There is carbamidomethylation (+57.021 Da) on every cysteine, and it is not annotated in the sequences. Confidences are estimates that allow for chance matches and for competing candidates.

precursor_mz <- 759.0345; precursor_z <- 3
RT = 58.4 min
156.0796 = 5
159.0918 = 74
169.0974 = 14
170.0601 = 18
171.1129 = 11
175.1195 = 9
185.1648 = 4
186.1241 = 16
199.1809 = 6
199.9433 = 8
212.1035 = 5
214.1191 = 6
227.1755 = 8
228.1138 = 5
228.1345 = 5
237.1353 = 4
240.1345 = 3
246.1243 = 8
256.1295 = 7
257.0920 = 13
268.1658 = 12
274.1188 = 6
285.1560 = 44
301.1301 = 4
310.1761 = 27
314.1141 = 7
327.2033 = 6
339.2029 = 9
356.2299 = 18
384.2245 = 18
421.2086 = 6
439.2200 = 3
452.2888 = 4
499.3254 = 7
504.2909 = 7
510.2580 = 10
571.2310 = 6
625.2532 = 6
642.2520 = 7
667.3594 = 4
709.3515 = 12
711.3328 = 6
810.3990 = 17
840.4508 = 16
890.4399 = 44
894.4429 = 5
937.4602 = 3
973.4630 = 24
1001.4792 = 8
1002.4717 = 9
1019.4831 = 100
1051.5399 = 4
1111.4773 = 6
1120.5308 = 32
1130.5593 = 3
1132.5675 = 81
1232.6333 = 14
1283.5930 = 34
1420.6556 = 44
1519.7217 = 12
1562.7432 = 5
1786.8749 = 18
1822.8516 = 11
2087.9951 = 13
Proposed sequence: WSGASPAVVHYFYTAQAEYK
Confidence: 99%
Could also be: nothing close
Calculated mass: 2274.0746 Da
Bond coverage: 13 of 19
Fragment annotation:
159.0918 → W immonium
246.1243 → a2
256.1295 → internal ASP
268.1658 → internal PAV
274.1188 → b2
310.1761 → y2
421.2086 → y3-18
439.2200 → y3
504.2909 → internal PAVVH
510.2580 → y4
667.3594 → internal PAVVHY
709.3515 → y6
810.3990 → y7
937.4602 → y16^2
973.4630 → y8
1120.5308 → y9
1283.5930 → y10
1420.6556 → y11
1519.7217 → y12
1786.8749 → y15
Likely co-fragmented peptide: GLNVIEMPSAELSR/2 at m/z 758.40, with b2 171.1129, y1 175.1195, b3 285.1560, b4 384.2245, y8 890.4399, y9 1019.4831, y10 1132.5675

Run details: Conditions of this sample: organism: Treponema phagedenis; material: cell pellet. The proteins underwent trypsin digestion. Spectra were acquired on Q Exactive.